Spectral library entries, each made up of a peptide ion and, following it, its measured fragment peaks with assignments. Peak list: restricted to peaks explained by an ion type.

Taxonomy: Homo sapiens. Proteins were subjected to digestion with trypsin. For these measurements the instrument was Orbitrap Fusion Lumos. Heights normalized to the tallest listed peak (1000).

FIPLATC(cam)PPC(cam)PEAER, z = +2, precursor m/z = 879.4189
175.119 = 139 y1
183.149 = 228 int. IP-CO
211.144 = 190 int. IP
233.166 = 125 a2
261.159 = 65 b2
282.182 = 175 int. PLA
383.231 = 61 int. PLAT
478.211 = 144 y8^2+
543.263 = 78 int. PLATC(cam)
601.292 = 85 y5
740.345 = 63 y13-H2O^2+
749.349 = 73 y13^2+
858.375 = 92 y7
938.402 = 71 y8-NH3
955.438 = 1000 y8
1115.473 = 221 y9
1216.520 = 222 y10
1287.559 = 262 y11
1497.711 = 164 y13
Match probability: 0.99

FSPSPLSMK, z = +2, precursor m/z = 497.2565
120.080 = 741 imm(F)
129.102 = 199 y1-H2O
130.086 = 53 y1-NH3
147.112 = 90 y1
157.097 = 235 int. SP-CO
167.081 = 50 int. SP-H2O
183.149 = 42 int. PL-CO
185.092 = 325 int. SP
207.113 = 759 a2
211.144 = 48 int. PL
235.108 = 295 b2
261.124 = 54 y2-NH3
278.153 = 37 y2
280.167 = 38 int. SPL-H2O
288.165 = 73 y5^2+
298.177 = 68 int. SPL
365.186 = 142 y3
380.208 = 724 y7^2+
395.229 = 52 int. PSPL
423.723 = 29 y8^2+
429.219 = 37 int. PLSM
478.270 = 31 y4
482.262 = 50 int. PSPLS
557.310 = 32 y5-H2O
575.323 = 960 y5
613.298 = 33 int. PSPLSM
644.340 = 48 y6-H2O
662.355 = 431 y6
741.395 = 71 y7-H2O
759.407 = 1000 y7
846.440 = 162 y8
Match probability: 0.99